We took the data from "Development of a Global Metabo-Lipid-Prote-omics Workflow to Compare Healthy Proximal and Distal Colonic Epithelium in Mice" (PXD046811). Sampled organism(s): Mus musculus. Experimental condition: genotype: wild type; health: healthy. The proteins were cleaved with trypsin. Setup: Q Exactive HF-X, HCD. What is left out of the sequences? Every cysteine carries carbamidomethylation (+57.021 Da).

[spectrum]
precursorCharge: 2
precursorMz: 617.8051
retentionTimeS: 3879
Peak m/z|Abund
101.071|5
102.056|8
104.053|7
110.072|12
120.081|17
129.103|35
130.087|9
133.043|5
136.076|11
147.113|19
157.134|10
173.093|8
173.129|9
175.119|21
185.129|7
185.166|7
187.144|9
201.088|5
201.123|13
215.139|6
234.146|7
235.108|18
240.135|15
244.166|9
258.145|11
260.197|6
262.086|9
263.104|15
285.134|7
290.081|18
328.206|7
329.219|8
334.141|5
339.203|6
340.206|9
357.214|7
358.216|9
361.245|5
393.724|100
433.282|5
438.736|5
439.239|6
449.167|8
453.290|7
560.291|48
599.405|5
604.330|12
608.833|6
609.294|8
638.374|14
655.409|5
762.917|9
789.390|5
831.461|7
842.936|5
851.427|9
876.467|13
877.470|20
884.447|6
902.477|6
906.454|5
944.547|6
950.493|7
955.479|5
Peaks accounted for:
m/z 393.724: y6++
m/z 560.291: y9++
m/z 175.119: y1
m/z 235.108: a2
m/z 120.081: imm F
m/z 263.104: b2
m/z 638.374: y5-NH3
m/z 609.294: precursor-NH3++
m/z 449.167: b4
m/z 328.206: y5++
m/z 104.053: imm M
m/z 884.447: y7-NH3
m/z 655.409: y5
m/z 334.141: b3
m/z 955.479: y8-NH3
Candidate: DFADMPNLRR [0.98]
PTMs: none
Monoisotopic mass: 1233.5924 Da
Error: +2.6 ppm
Backbone bonds with an ion: 6 of 9
Protein match: Mimecan (Ogn, Q62000)
Location: 138-147
Measured neutral mass: 1233.596 Da